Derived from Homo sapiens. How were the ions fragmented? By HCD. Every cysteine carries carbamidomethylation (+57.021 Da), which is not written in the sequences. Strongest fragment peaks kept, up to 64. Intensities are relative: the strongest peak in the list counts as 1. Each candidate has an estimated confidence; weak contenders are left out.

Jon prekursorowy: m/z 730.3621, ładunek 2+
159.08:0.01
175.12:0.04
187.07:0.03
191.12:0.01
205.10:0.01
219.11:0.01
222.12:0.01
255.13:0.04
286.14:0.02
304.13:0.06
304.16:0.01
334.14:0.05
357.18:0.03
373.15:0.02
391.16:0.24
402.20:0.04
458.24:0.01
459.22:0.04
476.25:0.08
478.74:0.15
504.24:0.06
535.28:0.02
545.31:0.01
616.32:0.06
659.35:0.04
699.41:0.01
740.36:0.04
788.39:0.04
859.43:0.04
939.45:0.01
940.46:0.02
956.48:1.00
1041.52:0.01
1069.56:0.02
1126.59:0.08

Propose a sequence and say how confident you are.
DAFGLPAENAAVER (very high, 99%)

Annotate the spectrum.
[(175.12, "y1"), (304.16, "y2"), (545.31, "y5"), (659.35, "y6"), (788.39, "y7"), (859.43, "y8"), (956.48, "y9"), (478.74, "y9(2+)"), (1069.56, "y10"), (535.28, "y10(2+)"), (1126.59, "y11"), (187.07, "b2"), (334.14, "b3"), (391.16, "b4"), (504.24, "b5"), (939.45, "y9-NH3"), (373.15, "b4-H2O"), (159.08, "a2"), (476.25, "a5"), (191.12, "internal AF-CO"), (205.10, "internal FG"), (219.11, "internal AF")]

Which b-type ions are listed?
b2, b3, b4 and b5.